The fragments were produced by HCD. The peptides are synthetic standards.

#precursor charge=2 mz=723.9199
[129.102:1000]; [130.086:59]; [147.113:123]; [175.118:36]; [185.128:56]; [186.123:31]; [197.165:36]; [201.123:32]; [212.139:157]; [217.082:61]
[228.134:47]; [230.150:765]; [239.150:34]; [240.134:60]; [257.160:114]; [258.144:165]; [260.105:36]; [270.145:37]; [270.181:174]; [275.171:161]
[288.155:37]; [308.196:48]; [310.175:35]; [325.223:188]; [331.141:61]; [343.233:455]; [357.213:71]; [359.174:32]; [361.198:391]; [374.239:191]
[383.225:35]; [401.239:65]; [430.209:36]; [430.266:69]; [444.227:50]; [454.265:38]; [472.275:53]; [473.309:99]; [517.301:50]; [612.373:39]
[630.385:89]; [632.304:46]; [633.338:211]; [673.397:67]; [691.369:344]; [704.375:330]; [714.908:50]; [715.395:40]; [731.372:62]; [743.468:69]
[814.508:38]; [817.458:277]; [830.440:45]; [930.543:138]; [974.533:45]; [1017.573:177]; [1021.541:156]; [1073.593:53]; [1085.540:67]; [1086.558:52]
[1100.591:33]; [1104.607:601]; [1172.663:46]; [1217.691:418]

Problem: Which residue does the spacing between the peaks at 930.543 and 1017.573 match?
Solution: Observed difference: 87.030. Matching residue: serine (S). Residue mass: 87.032.

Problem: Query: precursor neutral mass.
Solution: 1445.825 Da, calculated as (m/z − 1.00728) × 2.

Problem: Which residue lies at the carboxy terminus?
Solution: Lysine [K].

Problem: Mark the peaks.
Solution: 147.113: y1, 275.171: y2, 374.239: y3, 473.309: y4, 633.338: y5, 704.375: y6, 817.458: y7, 930.543: y8, 1017.573: y9, 1104.607: y10, 1217.691: y11, 673.397: y12²⁺, 230.150: b2, 343.233: b3, 430.266: b4, 517.301: b5, 630.385: b6, 743.468: b7, 814.508: b8, 974.533: b9, 1073.593: b10, 1172.663: b11, 129.102: y1-H2O, 130.086: y1-NH3, 257.160: y2-H2O, 258.144: y2-NH3, 357.213: y3-NH3, 212.139: b2-H2O, 325.223: b3-H2O, 612.373: b6-H2O, 714.908: prec-H2O²⁺, 185.128: int LA, 201.123: int IS, 228.134: int VQ, 260.105: int C[+57.0215]V, 270.145: int ISS-H2O, 288.155: int ISS, 331.141: int AC[+57.0215]V, 359.174: int C[+57.0215]VV, 401.239: int ISSL, 430.209: int AC[+57.0215]VV, 444.227: int LAC[+57.0215]V

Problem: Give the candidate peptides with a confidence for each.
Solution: TKISSLLAC[+57.0215]VVQK
Probability: 99%

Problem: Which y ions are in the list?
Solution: y1, y2, y3, y4, y5, y6, y7, y8, y9, y10, y11 and y12.